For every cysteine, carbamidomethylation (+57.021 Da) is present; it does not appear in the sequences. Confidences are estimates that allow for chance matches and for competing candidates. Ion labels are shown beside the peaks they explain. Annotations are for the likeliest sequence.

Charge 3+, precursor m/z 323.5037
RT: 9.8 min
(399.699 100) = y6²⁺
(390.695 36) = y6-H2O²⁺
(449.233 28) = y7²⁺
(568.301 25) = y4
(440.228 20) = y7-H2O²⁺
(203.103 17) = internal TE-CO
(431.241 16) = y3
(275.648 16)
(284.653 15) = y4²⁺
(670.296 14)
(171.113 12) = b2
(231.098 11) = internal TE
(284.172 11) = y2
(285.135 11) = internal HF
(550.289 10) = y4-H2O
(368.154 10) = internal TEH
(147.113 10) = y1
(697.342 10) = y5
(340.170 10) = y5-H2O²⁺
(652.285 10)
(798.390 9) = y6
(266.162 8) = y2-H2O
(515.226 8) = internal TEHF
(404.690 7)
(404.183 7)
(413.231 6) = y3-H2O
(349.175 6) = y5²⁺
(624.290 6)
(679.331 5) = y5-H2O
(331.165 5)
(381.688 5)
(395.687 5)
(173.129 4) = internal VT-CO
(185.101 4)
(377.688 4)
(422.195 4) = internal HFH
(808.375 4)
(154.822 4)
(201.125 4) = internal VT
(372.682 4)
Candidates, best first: {"AVTEHFHK": "secure"}
Modified residues: none
Precursor mass error: +1.8 ppm
Matched intensity: 81%
Bond coverage: 7 of 7
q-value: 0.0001
Protein's organism: Toxoplasma gondii
Measured neutral mass: 967.489 Da
Residues whose order the peaks leave open: none

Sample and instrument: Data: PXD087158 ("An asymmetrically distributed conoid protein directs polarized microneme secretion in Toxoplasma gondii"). Material from Toxoplasma gondii ME49 was analysed. Recorded for this sample: extract: streptavidin enrichment of biotinylated proteins, in-gel tryptic digest. The digesting enzyme was trypsin.